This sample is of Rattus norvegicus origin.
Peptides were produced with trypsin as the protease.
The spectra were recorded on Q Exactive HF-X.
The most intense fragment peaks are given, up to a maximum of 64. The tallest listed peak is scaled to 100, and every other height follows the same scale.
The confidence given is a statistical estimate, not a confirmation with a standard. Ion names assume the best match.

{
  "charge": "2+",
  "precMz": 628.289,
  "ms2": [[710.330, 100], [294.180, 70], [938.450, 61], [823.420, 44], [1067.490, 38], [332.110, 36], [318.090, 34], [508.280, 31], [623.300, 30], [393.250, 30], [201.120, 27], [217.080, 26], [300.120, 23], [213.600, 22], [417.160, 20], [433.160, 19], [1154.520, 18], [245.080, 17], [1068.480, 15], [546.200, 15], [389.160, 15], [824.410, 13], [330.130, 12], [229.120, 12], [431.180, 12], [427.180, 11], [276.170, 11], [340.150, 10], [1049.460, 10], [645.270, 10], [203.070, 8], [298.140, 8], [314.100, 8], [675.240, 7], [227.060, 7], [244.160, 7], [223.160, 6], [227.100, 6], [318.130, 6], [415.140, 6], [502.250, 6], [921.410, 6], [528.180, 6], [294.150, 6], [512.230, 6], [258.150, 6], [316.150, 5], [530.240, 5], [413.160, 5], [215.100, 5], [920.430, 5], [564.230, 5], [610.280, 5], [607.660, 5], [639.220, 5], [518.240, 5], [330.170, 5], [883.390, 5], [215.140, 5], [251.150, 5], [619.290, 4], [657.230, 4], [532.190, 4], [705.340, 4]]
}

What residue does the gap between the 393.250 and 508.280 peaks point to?
The difference is 115.030, which corresponds to aspartate (D), residue mass 115.027.

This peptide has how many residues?
11 amino acid residues.

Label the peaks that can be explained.
int(SE) at 217.080 | int(DL) at 229.120 | y2-H2O+ at 276.170 | y2+ at 294.180 | int(DLS-H2O) at 298.140 | b3-H2O+ at 300.120 | int(SED-H2O) at 314.100 | int(DLS) at 316.150 | b3+ at 318.130 | int(DDV) at 330.130 | int(SED) at 332.110 | y3+ at 393.250 | b4-H2O+ at 415.140 | int(SDDV) at 417.160 | int(DLSD) at 431.180 | b4+ at 433.160 | y4+ at 508.280 | prec-H2O++ at 619.290 | y5+ at 623.300 | y6+ at 710.330 | y7+ at 823.420 | y8-H2O+ at 920.430 | y8-NH3+ at 921.410 | y8+ at 938.450 | y9-H2O+ at 1049.460 | y9+ at 1067.490 | y10+ at 1154.520

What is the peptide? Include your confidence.
TSEDLSDDVFK
Confidence in the match: firm

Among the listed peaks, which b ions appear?
b3 and b4.

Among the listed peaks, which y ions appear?
y2, y3, y4, y5, y6, y7, y8, y9 and y10.

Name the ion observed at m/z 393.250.
The peak at m/z 393.250 belongs to y3+, i.e. the last 3 residues (VFK), charge 1+.